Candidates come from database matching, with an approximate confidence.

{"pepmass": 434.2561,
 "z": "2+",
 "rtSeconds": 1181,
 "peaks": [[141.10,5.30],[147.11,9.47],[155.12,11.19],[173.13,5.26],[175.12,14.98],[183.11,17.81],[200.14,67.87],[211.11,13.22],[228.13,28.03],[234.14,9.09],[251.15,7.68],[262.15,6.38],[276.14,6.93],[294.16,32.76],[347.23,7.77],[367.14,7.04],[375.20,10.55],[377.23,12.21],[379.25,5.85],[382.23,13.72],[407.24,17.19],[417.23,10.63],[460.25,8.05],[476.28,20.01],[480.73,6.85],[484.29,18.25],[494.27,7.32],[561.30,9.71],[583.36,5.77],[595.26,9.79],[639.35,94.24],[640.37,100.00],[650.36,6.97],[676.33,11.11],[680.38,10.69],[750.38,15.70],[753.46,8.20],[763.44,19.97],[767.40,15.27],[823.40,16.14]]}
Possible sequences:
1) NLGVHISK (99%)
Modified residues: none | Molecular formula: C38H66N12O11 | Mass error: +0.3 ppm
Annotated peaks: 640.37 -> y6, 200.14 -> a2, 294.16 -> int GVH, 228.13 -> b2, 484.29 -> y4, 407.24 -> int LGVH, 211.11 -> b2-NH3, 377.23 -> y7^2, 147.11 -> y1, 234.14 -> y2, 753.46 -> y7, 347.23 -> y3, 583.36 -> y5

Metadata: The origin of the sample is Arabidopsis thaliana. Conditions of this sample: material: cell suspension culture; extract: GSrhino affinity purification, on-bead digest. Digestion protease: trypsin. Instrument for these spectra: Q Exactive.